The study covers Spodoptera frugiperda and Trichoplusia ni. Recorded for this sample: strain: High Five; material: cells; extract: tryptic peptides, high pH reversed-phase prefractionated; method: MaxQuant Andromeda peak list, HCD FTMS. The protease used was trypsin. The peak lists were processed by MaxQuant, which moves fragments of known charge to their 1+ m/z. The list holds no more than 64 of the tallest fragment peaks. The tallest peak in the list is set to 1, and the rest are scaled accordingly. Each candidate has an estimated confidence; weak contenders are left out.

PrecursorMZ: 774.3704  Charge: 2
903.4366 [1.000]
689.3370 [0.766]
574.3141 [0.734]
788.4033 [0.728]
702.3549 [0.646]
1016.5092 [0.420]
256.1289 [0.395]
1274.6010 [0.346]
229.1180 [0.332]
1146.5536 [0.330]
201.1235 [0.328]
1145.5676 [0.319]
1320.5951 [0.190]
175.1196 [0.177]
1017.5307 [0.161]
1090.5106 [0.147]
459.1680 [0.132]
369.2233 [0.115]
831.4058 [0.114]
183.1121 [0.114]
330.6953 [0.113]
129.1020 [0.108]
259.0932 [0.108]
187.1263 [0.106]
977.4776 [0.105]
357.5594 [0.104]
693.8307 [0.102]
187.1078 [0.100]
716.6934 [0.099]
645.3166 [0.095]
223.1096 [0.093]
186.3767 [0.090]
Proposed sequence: SSVEEIDVN[Deamidated]GGVWR (99%)
Mods: deamidation on N9; Chemical formula: C66H102N18O25; Calculated mass: 1546.7264 Da; Mass error: -0.1 ppm; Bond coverage: 8 of 13; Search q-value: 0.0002; Protein's organism: Trichoplusia ni; Measured neutral mass: 1546.726 Da
Marked peaks: y1 175.1196, y5 574.3141, y6 689.3370, y7 788.4033, y8 903.4366, y9 1016.5092, y10 1145.5676, y11 1274.6010, b6 645.3166, b3-H2O 256.1289, SV internal 187.1078, VE-CO internal 201.1235, VE internal 229.1180, EE internal 259.0932